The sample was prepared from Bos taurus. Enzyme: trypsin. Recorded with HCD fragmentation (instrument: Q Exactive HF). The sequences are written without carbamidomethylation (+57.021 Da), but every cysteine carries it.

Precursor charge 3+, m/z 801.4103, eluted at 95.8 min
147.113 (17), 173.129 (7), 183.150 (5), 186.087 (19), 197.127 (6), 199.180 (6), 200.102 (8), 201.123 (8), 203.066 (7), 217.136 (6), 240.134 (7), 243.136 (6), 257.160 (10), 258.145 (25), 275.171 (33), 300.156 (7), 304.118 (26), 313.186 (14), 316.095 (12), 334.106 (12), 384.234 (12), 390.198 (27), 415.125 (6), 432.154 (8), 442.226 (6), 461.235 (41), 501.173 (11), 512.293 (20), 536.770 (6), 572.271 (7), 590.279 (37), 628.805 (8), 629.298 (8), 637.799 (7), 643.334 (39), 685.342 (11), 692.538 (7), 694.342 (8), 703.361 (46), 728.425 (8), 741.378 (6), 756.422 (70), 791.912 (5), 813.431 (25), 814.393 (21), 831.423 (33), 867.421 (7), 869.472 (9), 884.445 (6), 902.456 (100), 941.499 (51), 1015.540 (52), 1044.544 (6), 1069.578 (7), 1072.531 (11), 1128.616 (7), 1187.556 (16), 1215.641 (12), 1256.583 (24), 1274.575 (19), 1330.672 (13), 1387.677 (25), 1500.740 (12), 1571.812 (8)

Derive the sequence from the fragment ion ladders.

The precursor ion (m/z 801.4103, charge 3+) has a neutral mass of 2401.209 Da.

y series, reading in from the C-terminus, initial value water plus a proton (19.018):
y1 147.113: +128.095 = K
y2 275.171: +128.058 = Q
y3 390.198: +115.027 = D
y4 461.235: +71.037 = A
y5 590.279: +129.044 = E
y6 703.361: +113.082 = L/I
y7 831.423: +128.062 = Q
y8 902.456: +71.033 = A
y9 1015.540: +113.084 = L/I
y10 1128.616: +113.076 = L/I
y11 1215.641: +87.025 = S
y12 1330.672: +115.031 = D
Difference between MH+ and the last y ion: 1071.54 = an unread stretch

b series, N-terminal end first, starting from the mass of a proton (1.007):
b 384.234: +383.227 = an unread stretch
b 512.293: +128.059 = Q
b 643.334: +131.041 = M
b 756.422: +113.088 = L/I
b 813.431: +57.009 = G
b 941.499: +128.068 = Q
b 1072.531: +131.032 = M
b 1187.556: +115.025 = D
b 1274.575: +87.019 = S
b 1387.677: +113.102 = L/I
b 1571.812: +184.135 = perhaps A + L/I (order unknown)

Reading, N- to C-terminus: [383.227 Da]QMLGQMDSLLAQLEADQK (unresolved stretches are given as masses). Any L could be I.

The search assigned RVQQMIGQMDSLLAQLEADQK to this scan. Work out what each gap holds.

383.227: RVQ, 383.228 by calculation
The whole peptide comes to 2401.209 Da, against 2401.209 measured.

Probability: 99%
Annotation: 902.456: y_8, 756.422: b_6, 1015.540: y_9, 941.499: b_8, 703.361: y_6, 461.235: y_4, 643.334: b_5, 590.279: y_5, 831.423: y_7, 275.171: y_2, 390.198: y_3, 813.431: b_7, 258.145: y_2-NH3, 1387.677: b_12, 1256.583: b_11-H2O, 814.393: y_7-NH3, 512.293: b_4, 1274.575: b_11, 186.087: int(GQ), 147.113: y_1, 1187.556: b_10, 313.186: int(LAQ), 1330.672: y_12, 1215.641: y_11, 334.106: int(MDS), 316.095: int(MDS-H2O), 384.234: b_3, 1500.740: b_13, 685.342: y_6-H2O, 1072.531: b_9, 257.160: y_2-H2O, 629.298: b_11-NH3 2+, 728.425: a_6, 432.154: int(GQMD), 201.123: int(SL), 1571.812: b_14, 628.805: b_11-H2O 2+, 200.102: int(AQ), 694.342: b_12 2+, 637.799: b_11 2+, 173.129: int(SL-CO), 572.271: y_5-H2O, 203.066: int(DS), 1128.616: y_10, 884.445: y_8-H2O, 243.136: int(LE), 1044.544: a_9, 536.770: b_9 2+, 442.226: int(AQLE)